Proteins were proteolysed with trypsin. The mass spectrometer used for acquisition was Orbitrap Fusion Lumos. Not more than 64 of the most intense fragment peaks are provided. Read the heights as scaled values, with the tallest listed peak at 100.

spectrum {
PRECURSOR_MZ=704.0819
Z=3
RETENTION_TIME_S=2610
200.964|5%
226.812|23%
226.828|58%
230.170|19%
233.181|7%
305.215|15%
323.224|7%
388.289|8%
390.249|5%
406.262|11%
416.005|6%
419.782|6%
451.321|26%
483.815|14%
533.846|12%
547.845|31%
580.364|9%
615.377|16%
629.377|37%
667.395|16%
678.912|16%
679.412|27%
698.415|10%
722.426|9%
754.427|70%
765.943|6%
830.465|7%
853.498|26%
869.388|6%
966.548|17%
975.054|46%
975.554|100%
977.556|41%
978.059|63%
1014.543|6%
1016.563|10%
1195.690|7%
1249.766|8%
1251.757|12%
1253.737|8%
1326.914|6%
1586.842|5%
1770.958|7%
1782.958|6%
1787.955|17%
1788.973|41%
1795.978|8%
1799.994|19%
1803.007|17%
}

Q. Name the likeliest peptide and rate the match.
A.
* (+304.21)-TK(+304.21)QQYVSSEK(+304.21) 0.99

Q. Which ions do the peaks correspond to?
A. {"305.215": "tag ion", "406.262": "b1", "419.782": "b2^2", "451.321": "y1", "483.815": "b3^2", "547.845": "b4^2", "580.364": "y2", "629.377": "b5^2", "667.395": "y3", "678.912": "b6^2", "679.412": "b6^2 M+1", "722.426": "b7^2", "754.427": "y4", "765.943": "b8^2", "830.465": "b9^2", "853.498": "y5", "1016.563": "y6"}